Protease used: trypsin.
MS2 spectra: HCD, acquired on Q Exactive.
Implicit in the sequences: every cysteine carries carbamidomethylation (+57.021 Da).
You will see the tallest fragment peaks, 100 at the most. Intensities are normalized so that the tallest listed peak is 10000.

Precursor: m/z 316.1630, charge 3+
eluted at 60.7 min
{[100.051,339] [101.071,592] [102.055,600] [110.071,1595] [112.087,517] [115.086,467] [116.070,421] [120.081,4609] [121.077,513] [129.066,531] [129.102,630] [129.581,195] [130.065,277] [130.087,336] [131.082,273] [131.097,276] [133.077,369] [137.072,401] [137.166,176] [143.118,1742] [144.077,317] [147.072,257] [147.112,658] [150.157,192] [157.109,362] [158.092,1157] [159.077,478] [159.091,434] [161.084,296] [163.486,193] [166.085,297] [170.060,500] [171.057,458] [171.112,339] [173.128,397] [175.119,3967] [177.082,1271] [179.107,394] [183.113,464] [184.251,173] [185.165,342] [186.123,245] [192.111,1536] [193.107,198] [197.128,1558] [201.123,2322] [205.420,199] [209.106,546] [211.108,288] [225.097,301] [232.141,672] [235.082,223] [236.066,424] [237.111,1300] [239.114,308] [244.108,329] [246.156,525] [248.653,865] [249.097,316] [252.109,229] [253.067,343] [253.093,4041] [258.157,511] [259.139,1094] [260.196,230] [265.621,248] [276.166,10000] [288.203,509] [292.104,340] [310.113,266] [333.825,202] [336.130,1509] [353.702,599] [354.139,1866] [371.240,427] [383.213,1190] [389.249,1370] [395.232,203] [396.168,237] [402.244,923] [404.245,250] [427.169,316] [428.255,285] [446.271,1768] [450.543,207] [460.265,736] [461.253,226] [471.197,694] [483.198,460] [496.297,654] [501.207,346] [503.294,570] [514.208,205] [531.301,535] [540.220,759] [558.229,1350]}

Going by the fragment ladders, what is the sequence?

The uncharged mass of the precursor at m/z 316.1630 (3+) is 945.467 Da.

y series from the C-terminal end, starting value H2O + H+ (19.018):
y1 175.119: +156.101 = R
y2 276.166: +101.047 = T
y3 389.249: +113.083 = L/I
y4 446.271: +57.022 = G
From the last y ion up to MH+: 500.20 = a stretch that the mass alone does not identify

b ladder (N-terminus first), start = proton (1.007):
b2 253.093: +252.086 = a gap that could be D + H
b3 354.139: +101.046 = T
b4 501.207: +147.068 = F
b5 558.229: +57.022 = G
Delta (MH+ - H2O - last b): 370.23 = a stretch that the mass alone does not identify

Partial sequence: [gap 252.086]TFGLTR. L = Leu or Ile.

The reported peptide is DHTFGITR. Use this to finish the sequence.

DH accounts for the 252.086 gap (calc. 252.086).
Whole peptide: calculated 945.467 Da, measured 945.467.

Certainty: 0.99
Peak assignments: y_1 = 175.119 | y_2 = 276.166 | y_3 = 389.249 | y_4 = 446.271 | b_2 = 253.093 | b_3 = 354.139 | b_4 = 501.207 | b_5 = 558.229 | y_1-H2O = 157.109 | y_1-NH3 = 158.092 | y_2-H2O = 258.157 | y_2-NH3 = 259.139 | y_2-H2O++ = 129.581 | y_3-H2O = 371.240 | y_3-H2O++ = 186.123 | b_2-H2O = 235.082 | b_3-H2O = 336.130 | b_4-H2O = 483.198 | b_5-H2O = 540.220 | a_2 = 225.097 | int GI-CO = 143.118 | int GI = 171.112 | int HT = 239.114 | Imm-H = 110.071 | Imm-R-NH3 = 112.087 | Imm-F = 120.081